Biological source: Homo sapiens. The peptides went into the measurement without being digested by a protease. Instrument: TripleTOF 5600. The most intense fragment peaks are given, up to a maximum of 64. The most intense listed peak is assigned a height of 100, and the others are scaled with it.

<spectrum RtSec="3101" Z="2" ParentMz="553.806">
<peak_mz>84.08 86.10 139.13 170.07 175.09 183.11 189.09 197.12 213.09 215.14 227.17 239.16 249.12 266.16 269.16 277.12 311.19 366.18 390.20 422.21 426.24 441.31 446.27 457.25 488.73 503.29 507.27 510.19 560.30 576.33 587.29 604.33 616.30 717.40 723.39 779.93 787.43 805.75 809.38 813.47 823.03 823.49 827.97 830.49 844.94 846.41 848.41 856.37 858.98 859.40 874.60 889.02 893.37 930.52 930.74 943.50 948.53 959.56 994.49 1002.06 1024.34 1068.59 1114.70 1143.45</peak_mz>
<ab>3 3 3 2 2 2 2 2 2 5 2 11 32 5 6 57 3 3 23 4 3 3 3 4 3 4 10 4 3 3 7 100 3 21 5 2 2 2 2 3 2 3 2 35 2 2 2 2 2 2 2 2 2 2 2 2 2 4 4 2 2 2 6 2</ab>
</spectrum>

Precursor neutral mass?
1105.597 Da, where the mass equals 2 times (m/z − 1.00728).

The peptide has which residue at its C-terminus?
F = phenylalanine.

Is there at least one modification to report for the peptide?
No modifications to list.

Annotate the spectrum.
a(2)+ (249.12), b(2)+ (277.12), int PGR (311.19), b(3)+ (390.20), b(4)+ (503.29), y(4)+ (507.27), y(5)-NH3+ (587.29), y(5)+ (604.33), y(6)+ (717.40), b(7)+ (813.47), y(7)+ (830.49)

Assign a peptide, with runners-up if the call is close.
{"FEILPGRQF": 0.99}

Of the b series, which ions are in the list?
b2, b3, b4 and b7.

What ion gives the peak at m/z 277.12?
m/z 277.12 is labelled b(2)+, which refers to the first 2 residues (FE), charge 1+.